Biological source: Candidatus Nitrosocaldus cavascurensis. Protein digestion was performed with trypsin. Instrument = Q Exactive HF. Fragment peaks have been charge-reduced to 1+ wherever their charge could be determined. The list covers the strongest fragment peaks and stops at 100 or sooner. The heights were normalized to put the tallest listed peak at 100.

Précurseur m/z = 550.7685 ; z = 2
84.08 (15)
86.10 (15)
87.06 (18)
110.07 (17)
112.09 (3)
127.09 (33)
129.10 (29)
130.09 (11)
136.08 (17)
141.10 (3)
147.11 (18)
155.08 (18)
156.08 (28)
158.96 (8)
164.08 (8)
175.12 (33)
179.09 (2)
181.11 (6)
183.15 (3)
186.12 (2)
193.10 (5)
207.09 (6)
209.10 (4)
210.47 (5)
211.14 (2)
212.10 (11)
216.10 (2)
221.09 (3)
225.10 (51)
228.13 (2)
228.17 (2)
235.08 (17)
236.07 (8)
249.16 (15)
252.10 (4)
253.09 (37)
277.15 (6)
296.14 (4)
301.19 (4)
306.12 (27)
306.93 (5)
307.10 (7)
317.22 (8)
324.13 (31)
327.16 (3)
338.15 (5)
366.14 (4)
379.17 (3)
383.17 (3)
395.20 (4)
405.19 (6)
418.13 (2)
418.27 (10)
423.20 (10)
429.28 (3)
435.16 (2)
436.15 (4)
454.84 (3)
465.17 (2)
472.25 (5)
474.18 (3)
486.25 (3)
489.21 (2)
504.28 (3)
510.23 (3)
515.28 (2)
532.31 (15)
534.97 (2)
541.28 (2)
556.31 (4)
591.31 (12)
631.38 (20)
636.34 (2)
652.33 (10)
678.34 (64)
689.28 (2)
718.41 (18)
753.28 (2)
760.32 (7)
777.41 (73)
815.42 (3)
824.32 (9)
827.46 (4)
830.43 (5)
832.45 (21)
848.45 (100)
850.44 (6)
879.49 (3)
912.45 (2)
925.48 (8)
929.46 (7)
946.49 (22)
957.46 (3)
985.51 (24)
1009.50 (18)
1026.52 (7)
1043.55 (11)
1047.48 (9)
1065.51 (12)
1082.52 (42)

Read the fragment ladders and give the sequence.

Precursor (2+) at m/z 550.7685: neutral mass 1099.522 Da.

y ions read from the C-terminal end; the starting point is water plus a proton (19.018):
y1 175.12: +156.10 = R
y 504.28: +329.16 = a gap that this step does not resolve
y 591.31: +87.03 = S
y 678.34: +87.03 = S
y 777.41: +99.07 = V
y 848.45: +71.04 = A
y 985.51: +137.06 = H
The whole peptide (MH+) lies 115.02 above the last y ion, matching possibly D

Starting from a proton (1.007), the b series reads from the N-terminus:
b2 253.09: +252.08 = a gap (could be D + H, in either order)
b3 324.13: +71.04 = A
b4 423.20: +99.07 = V
b5 510.23: +87.03 = S

These steps get as far as {115.02}HAVSS{329.16}R, leaving the gaps open.

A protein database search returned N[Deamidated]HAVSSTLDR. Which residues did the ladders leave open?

115.02: N[Deamidated], 115.027 by calculation
329.16: TLD, 329.159 by calculation
Total: 1099.526 Da calculated, 1099.522 Da from the precursor.

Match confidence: 99%
Interpreted peaks: y1 at 175.12; y4 at 504.28; y5 at 591.31; y6 at 678.34; y7 at 777.41; y8 at 848.45; y9 at 985.51; b2 at 253.09; b3 at 324.13; b4 at 423.20; b5 at 510.23; y8-H2O at 830.43; b2-H2O at 235.08; b2-NH3 at 236.07; b3-H2O at 306.12; b3-NH3 at 307.10; b4-H2O at 405.19; a2 at 225.10; a3 at 296.14; a4 at 395.20; int. HA-CO at 181.11; int. HA at 209.10; immonium L/I at 86.10; immonium H at 110.07; immonium R-NH3 at 112.09